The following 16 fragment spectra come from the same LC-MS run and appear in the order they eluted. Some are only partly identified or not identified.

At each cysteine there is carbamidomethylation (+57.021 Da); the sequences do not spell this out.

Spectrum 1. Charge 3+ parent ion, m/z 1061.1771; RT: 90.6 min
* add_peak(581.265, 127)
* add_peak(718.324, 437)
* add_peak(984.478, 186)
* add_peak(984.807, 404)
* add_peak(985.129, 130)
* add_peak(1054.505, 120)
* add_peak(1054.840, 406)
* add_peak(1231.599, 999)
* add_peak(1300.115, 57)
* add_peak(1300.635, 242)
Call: VETHNHPTAIAPFSGASTGSGGEIRDEGATGR isolated at M+2 [0.60]; else anything else [0.40]
Precursor neutral mass: 3180.509 Da (M+2 peak)
Peaks accounted for: b5 581.27, b6 718.32, y30(3+) 984.48, y30(3+) M+1 984.81, parent-18(3+) 1054.51, parent-17(3+) 1054.84, y26(2+) 1231.60, y27(2+) 1300.12

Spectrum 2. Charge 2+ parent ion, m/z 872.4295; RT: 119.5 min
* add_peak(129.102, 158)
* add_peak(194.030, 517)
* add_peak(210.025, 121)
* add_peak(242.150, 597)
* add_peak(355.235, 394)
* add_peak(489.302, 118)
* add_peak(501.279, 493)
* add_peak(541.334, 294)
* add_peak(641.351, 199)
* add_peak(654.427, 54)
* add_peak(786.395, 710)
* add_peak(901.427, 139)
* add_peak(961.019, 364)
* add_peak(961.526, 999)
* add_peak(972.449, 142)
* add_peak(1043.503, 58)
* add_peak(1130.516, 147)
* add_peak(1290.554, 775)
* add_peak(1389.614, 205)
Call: GAILVCSAADGPMPQTR [0.99]
Elemental formula: C72H122N22O24S2; Bond coverage: 9 of 16; Precursor neutral mass: 1742.844 Da; Cleavage: one end was not made by the enzyme
Peaks accounted for: b3 242.15, b4 355.24, y4 501.28, y7 786.40, y8 901.43, y9 972.45, y10 1043.50, y11 1130.52, y12 1290.55, y13 1389.61

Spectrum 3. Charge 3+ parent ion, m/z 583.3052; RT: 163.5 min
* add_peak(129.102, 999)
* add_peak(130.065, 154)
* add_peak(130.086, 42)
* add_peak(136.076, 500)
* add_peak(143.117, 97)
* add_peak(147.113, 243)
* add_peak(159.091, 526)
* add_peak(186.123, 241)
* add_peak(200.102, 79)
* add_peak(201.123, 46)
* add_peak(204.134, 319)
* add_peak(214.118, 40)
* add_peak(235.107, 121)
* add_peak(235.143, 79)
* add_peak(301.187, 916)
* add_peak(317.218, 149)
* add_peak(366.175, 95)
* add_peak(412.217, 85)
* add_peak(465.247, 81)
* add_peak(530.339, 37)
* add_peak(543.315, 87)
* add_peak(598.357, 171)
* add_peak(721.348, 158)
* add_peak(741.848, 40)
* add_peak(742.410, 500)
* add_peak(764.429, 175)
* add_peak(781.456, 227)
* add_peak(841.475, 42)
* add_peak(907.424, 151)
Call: GKGSVEYWVAQIQ(deam)PGK [0.85]; else GKGSVEYWVAQ(deam)IQPGK [0.10]
Elemental formula: C80H122N20O24; Bond coverage: 8 of 15; Protein's organism: Pseudomonas putida; Precursor neutral mass: 1746.894 Da
Peaks accounted for (first sequence): y1-18 129.10, y1-17 130.09, immonium Y 136.08, y1 147.11, immonium W 159.09, b2 186.12, internal AQ 200.10, y2 204.13, y3 301.19, b5-17 412.22, y5 543.32, b7 721.35, y7 742.41, y8 841.48, b8 907.42

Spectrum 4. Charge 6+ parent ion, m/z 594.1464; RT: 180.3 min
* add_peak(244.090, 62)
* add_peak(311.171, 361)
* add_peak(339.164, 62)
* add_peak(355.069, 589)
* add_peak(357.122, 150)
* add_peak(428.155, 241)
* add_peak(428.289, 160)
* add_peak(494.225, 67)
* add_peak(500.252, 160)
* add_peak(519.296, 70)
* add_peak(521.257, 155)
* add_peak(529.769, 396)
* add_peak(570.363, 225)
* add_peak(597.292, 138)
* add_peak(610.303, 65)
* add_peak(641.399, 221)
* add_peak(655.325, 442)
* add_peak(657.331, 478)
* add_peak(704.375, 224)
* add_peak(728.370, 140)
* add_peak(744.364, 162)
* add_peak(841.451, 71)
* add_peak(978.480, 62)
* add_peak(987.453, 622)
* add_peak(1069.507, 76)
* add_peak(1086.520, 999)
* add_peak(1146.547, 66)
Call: TPAAQQFYAPAPMAAAPAAAPVAAAAPAAEATAAAPALK isolated at M+1 [0.60]; else anything else [0.40]
Precursor neutral mass: 3558.835 Da (M+1 peak)
Peaks accounted for: y4 428.29, y6 570.36, b6 597.29, y7 641.40, b7 744.36, b9 978.48, b11 1146.55

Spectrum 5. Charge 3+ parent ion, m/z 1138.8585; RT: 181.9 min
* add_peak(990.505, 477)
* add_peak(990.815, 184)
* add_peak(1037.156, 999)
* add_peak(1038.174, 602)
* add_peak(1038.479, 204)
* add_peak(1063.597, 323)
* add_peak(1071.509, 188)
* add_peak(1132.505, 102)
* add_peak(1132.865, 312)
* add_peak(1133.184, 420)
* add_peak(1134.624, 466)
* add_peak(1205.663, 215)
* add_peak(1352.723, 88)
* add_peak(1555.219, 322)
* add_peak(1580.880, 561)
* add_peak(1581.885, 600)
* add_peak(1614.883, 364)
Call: DSTPGCTTEGQGFRDQHDAFAAANTVIFGVSR isolated at M+2 [0.60]; else anything else [0.40]
Precursor neutral mass: 3413.554 Da (M+2 peak)
Peaks accounted for: y29(3+) 1037.16, y10 1063.60, parent-17(3+) 1132.51, y11 1134.62, y12 1205.66, y13 1352.72, y29(2+) 1555.22

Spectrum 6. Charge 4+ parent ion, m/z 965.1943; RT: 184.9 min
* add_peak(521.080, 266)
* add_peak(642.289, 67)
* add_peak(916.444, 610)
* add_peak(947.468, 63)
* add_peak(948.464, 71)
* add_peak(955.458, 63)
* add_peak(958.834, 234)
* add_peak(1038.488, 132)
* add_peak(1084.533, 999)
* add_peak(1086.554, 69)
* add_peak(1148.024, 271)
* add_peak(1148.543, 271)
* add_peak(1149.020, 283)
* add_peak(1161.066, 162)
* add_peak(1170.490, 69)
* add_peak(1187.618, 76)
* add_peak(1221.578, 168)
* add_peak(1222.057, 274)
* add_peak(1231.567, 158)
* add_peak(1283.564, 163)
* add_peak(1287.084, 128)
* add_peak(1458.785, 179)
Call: SKPEDQGAGDQGLMFGYASNETEVLM(ox)PAPICFSHR isolated at M+2 [0.60]; else anything else [0.40]
Precursor neutral mass: 3856.748 Da (M+2 peak)
Peaks accounted for: b13(2+) 642.29, y7 916.44, y9 1084.53, y20(2+) 1148.02, b12 1170.49, y21(2+) 1221.58, y10 1231.57, b13 1283.56, y22(2+) 1287.08

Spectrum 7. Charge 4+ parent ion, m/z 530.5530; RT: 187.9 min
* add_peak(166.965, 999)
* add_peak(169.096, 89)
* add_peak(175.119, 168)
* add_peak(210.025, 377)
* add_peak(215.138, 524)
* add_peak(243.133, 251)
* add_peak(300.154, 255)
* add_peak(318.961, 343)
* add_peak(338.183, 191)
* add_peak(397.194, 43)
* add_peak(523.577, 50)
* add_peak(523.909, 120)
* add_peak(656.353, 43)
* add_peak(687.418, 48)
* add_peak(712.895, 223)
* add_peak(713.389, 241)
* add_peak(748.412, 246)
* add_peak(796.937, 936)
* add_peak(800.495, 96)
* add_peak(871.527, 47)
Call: LEGIIPALESSHALAEAIKR isolated at M+1 [0.99]
Elemental formula: C94H160N26O29; Bond coverage: 10 of 19; Protein's organism: Pseudomonas putida; Precursor neutral mass: 2118.183 Da (M+1 peak)
Peaks accounted for: internal PA 169.10, y1 175.12, a2 215.14, b2 243.13, b3 300.15, y12(2+) 656.35, y6 687.42, y13(2+) 712.90, y14(2+) 748.41, y15(2+) 796.94, y7 800.50, y8 871.53

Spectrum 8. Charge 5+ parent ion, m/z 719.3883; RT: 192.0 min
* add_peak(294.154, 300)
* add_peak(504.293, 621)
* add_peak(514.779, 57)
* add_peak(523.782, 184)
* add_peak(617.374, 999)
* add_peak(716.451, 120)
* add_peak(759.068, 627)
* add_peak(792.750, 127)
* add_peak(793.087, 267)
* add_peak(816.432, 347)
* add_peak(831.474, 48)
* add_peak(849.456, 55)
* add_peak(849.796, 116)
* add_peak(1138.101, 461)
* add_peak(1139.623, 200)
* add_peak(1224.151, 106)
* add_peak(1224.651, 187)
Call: HGVPLIVDNTVATPVLCRPFEHGADIVVHSLTK isolated at M+1 [0.70]; else HGVPLIVDNTVATPILCRPFEHGADVVVHSLTK isolated at M+1 [0.20]
Precursor neutral mass: 3591.905 Da (M+1 peak)
Peaks accounted for (first sequence): b3 294.15, b5 504.29, b10-18(2+) 514.78, b10(2+) 523.78, b6 617.37, b7 716.45, y20(3+) 759.07, y21(3+) 792.75, y21(3+) M+1 793.09, y22(3+) 816.43, b8 831.47, y23(3+) 849.46, y23(3+) M+1 849.80, y20(2+) 1138.10, y11 1139.62, y22(2+) 1224.15, y22(2+) M+1 1224.65

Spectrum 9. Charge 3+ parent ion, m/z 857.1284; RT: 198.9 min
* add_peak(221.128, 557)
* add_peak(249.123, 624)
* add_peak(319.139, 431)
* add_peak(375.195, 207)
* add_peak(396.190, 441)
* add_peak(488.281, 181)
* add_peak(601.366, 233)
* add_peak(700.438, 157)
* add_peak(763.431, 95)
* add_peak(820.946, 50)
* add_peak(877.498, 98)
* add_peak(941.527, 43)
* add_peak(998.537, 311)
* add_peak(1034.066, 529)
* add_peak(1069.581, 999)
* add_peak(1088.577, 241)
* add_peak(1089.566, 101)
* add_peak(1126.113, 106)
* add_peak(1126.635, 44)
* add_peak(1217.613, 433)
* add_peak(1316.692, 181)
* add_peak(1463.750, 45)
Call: GNFIAANQIDVLATLPTRDEAIAR [0.90]
Elemental formula: C112H185N33O36; Bond coverage: 8 of 23; Protein's organism: Pseudomonas putida; Precursor neutral mass: 2568.363 Da; Cleavage: one end was not made by the enzyme
Peaks accounted for: b3 319.14, y14(2+) 763.43, y15(2+) 820.95, y16(2+) 877.50, y17(2+) 941.53, y18(2+) 998.54, y19(2+) 1034.07, y20(2+) 1069.58, y21(2+) 1126.11

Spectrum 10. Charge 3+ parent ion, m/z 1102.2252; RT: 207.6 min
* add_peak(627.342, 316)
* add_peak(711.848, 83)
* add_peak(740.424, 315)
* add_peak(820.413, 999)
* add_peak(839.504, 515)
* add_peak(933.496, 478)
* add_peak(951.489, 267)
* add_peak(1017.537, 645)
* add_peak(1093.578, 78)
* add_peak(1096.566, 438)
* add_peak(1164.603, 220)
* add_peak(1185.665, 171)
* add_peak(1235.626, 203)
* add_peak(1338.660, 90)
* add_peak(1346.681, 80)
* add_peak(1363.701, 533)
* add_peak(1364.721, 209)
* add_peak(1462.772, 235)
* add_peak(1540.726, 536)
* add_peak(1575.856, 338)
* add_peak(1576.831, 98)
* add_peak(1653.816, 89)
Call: ATEQSHAVIEGEGLLLIDSGGQYLGGTTDITR isolated at M+3 [0.60]; else anything else [0.40]
Precursor neutral mass: 3303.654 Da (M+3 peak)
Peaks accounted for: b14(2+) 711.85, y8 820.41, y9 933.50, y10 1096.57, y13 1338.66, y15 1540.73, y16 1653.82

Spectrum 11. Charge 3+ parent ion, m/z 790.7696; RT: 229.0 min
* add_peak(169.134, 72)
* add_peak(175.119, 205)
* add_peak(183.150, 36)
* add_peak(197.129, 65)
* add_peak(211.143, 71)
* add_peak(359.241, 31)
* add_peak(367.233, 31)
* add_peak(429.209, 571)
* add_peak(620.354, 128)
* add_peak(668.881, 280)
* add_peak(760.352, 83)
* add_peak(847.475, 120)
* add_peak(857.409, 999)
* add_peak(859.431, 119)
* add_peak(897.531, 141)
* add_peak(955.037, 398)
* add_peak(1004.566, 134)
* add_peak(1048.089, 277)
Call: AGFSVDFQVRPDLAILAIQGPR [0.30]; else QTVEADVNGLRRVLDELTLAR isolated at M+2 [0.15]; else anything else [0.55]
Precursor neutral mass: 2369.287 Da
Peaks accounted for (first sequence): y1 175.12, y16(2+) 897.53, y17(2+) 955.04, y18(2+) 1004.57, y19(2+) 1048.09

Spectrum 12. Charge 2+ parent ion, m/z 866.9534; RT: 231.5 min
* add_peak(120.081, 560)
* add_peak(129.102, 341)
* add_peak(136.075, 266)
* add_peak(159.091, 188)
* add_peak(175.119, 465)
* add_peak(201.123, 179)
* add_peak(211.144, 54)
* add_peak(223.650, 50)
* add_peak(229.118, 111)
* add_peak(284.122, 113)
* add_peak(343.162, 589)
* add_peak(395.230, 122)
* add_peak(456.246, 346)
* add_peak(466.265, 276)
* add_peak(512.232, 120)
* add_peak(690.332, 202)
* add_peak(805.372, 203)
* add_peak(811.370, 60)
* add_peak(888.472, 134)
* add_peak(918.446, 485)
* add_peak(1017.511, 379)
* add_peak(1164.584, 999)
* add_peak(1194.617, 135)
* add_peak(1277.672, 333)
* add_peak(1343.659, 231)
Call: LDNLIFVIN(deam)CNLQR [0.90]
Elemental formula: C76H125N21O23S; Bond coverage: 9 of 13; Protein's organism: Pseudomonas putida; Precursor neutral mass: 1731.892 Da
Peaks accounted for: immonium F 120.08, y1 175.12, a2 201.12, b2 229.12, b3 343.16, b4 456.25, y5 690.33, y6 805.37, y7 918.45, y8 1017.51, y9 1164.58, y10 1277.67

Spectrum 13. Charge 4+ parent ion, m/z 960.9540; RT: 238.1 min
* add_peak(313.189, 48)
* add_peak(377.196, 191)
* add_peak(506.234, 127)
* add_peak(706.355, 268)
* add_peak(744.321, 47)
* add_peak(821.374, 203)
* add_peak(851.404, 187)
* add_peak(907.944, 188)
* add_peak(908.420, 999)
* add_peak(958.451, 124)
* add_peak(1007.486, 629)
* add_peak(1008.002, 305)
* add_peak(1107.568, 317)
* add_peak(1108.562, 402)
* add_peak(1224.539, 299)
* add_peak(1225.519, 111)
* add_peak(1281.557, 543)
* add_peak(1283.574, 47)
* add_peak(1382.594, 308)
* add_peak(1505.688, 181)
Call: AQNAVLVAHYYCDPVIQALAEETGGCVSDSLEMAR isolated at M+3 [0.90]
Elemental formula: C163H257N45O56S3; Bond coverage: 12 of 34; Protein's organism: Pseudomonas putida; Precursor neutral mass: 3839.787 Da (M+3 peak)
Peaks accounted for: internal IQA 313.19, y3 377.20, y4 506.23, y6 706.36, y7 821.37, b15(2+) 851.40, b16(2+) 907.94, y8 908.42, y9 1007.49, y11 1224.54, y12 1281.56, y13 1382.59, b13 1505.69

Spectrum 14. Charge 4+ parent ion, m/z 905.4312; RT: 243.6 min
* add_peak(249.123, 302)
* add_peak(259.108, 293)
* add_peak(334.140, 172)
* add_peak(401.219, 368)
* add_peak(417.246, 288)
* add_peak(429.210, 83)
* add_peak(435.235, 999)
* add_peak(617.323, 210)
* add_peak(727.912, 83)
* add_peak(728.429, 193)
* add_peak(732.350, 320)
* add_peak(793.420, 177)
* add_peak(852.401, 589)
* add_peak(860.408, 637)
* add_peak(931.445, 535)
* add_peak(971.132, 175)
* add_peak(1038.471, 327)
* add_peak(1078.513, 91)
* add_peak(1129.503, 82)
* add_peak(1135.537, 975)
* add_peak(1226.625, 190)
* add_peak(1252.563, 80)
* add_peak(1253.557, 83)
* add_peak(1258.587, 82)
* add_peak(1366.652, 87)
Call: HAIACDLAWGYCDLAN(deam)KPAELLGFAQDAEELR [0.75]; else HAIACDLAWGYCDLANKPAELLGFAQDAEELR isolated at M+1 [0.15]
Protein's organism: Pseudomonas putida; Precursor neutral mass: 3617.696 Da
Peaks accounted for (first sequence): y3 417.25, y5 617.32, y6 732.35, b8 852.40, y7 860.41, y8 931.45, b9 1038.47, y9 1078.51, b20(2+) 1129.50, y10 1135.54

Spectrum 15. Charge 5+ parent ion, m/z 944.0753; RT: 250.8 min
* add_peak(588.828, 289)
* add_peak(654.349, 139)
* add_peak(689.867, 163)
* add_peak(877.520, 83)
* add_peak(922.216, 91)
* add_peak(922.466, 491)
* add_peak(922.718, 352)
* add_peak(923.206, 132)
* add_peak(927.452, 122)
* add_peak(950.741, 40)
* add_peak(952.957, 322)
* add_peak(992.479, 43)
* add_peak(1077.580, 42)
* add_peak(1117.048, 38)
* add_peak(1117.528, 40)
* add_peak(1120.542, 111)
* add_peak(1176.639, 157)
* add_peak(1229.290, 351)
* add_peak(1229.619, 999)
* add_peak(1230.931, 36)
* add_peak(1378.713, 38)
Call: no peptide assigned
Precursor neutral mass: 4715.340 Da

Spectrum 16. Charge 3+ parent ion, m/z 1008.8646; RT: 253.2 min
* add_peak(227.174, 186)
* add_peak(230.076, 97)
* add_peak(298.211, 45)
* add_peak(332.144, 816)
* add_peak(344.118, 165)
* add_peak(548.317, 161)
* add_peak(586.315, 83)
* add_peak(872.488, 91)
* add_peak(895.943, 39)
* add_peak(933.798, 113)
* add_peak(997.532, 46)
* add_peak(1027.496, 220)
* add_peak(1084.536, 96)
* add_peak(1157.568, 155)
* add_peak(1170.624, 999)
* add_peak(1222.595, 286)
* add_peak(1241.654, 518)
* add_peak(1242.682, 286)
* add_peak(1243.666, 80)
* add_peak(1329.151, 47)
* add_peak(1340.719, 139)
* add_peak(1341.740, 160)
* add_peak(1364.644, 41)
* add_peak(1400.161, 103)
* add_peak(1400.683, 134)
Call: DNNIDLSNIEAQLQLVAPNSPNLPLYR isolated at M+3 [0.85]; else anything else [0.15]
Elemental formula: C132H213N37O44; Bond coverage: 7 of 26; Protein's organism: Pseudomonas putida; Precursor neutral mass: 3023.572 Da (M+3 peak)
Peaks accounted for: b2 230.08, b3 344.12, y4 548.32, y7 872.49, y10 1170.62, y11 1241.65, y12 1340.72

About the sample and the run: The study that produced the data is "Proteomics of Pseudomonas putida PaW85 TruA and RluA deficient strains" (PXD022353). The sample is from Pseudomonas putida KT2440. The study asks how loss of the tRNA pseudouridine synthases TruA or RluA changes the proteome of Pseudomonas putida, in relation to an elevated mutation frequency. Wild-type, truA deletion and rluA deletion strains were grown in three independent cultures each to mid-log phase and compared by label-free whole-cell proteomics. Sample details: strain: PaW85 (KT2440 isogenic); material: whole cells; genotype: rluA deletion; medium: M9 glucose + casamino acids; time: mid-log phase. Peptides were generated by digestion with trypsin. Instrument for these spectra: LTQ Orbitrap XL.